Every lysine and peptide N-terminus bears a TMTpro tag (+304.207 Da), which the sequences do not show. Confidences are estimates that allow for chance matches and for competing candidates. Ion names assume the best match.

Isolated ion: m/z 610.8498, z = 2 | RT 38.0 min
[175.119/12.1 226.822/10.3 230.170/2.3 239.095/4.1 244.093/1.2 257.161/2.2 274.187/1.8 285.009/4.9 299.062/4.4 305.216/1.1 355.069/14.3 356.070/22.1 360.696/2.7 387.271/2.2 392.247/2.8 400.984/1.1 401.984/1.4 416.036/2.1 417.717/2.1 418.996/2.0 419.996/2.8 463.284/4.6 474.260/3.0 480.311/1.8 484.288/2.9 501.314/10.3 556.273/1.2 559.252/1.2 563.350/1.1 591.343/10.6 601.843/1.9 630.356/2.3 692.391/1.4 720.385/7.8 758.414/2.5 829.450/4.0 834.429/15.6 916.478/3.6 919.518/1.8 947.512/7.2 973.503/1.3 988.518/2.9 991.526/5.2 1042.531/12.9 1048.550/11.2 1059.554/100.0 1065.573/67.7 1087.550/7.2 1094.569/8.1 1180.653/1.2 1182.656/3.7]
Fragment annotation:
ion	m/z
y1 +R	175.119
y2 +V	274.187
y3 +L	387.271
y4 +N	501.314
y5 +E	630.356
y6 +Q	758.414
y7 +A	829.450
b1 +S	392.247
b2 +A	463.284
b3 +Q	591.343
b4 +E	720.385
b5 +N	834.429
b6 +L	947.512
y2-NH3	257.161
y4-NH3	484.288
a3	563.350
a4	692.391
a6	919.518
precursor-H2O²⁺	601.843
intact tag	305.216
Candidate: SAQENLVR [confident]
Elemental formula: C45[13C]7H90N14[15N]2O17
Monoisotopic mass: 1219.6845 Da
Error: +0.4 ppm
Intensity explained: 24%
Bond coverage: 7 of 7
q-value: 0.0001
Protein match: VWFA domain-containing protein (Bd0412, Q6MQP8)

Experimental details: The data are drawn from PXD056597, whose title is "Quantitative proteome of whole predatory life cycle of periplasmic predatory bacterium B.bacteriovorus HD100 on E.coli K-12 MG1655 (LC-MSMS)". Source organism: Bdellovibrio bacteriovorus HD100. Conditions of this sample: strain: HD100 and K-12 MG1655; material: cell pellet; genotype: wild type; medium: Ca/HEPES buffer. Enzymatic digestion was performed using trypsin. The experiment used Orbitrap Fusion Lumos as its mass spectrometer.